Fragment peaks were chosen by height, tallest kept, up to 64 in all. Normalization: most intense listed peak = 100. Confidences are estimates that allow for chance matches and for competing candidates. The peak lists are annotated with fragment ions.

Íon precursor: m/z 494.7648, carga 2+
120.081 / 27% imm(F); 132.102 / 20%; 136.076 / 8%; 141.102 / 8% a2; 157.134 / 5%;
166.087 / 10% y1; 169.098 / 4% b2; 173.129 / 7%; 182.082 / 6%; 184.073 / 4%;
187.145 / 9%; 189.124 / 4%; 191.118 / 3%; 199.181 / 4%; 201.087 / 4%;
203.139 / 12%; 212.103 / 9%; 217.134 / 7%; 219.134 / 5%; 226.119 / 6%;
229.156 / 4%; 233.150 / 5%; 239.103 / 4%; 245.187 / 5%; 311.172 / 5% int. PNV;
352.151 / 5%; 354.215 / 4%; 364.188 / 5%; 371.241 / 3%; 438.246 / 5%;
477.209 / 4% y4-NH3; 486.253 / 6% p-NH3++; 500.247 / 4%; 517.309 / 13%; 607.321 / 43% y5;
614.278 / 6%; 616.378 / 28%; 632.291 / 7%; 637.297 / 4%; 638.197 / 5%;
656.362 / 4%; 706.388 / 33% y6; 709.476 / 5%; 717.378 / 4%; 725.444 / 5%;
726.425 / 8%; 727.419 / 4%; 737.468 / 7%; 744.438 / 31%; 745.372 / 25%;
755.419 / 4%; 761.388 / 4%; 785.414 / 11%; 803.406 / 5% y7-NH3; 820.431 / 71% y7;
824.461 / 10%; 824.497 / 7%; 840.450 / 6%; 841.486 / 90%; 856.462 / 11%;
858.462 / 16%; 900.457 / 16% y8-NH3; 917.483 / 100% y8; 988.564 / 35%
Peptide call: APNVLRDGF [almost certain]
Elemental formula: C44H69N13O13; Calculated monoisotopic mass: 987.5138 Da; Precursor mass error: +1.3 ppm; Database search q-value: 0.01; Species: Homo sapiens
Likely also present: FPQVGRTAL (2+, m/z 494.78): 132.102 y1 | 203.139 y2 | 517.309 y5 | 616.378 y6 | 744.438 y7 | 841.486 y8

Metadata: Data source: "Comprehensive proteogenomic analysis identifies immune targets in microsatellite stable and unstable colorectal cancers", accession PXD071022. The origin of the sample is Homo sapiens. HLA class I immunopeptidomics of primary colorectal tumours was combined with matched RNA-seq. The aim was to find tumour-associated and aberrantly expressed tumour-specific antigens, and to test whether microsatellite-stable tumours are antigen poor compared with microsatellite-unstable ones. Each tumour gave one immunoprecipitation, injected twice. Experimental condition: material: primary tumor tissue (colon); clinical group: colorectal adenocarcinoma; extract: HLA class I peptides (W6/32 immunoprecipitation). Measurement was carried out with no protease digestion. Instrument | Orbitrap Ascend.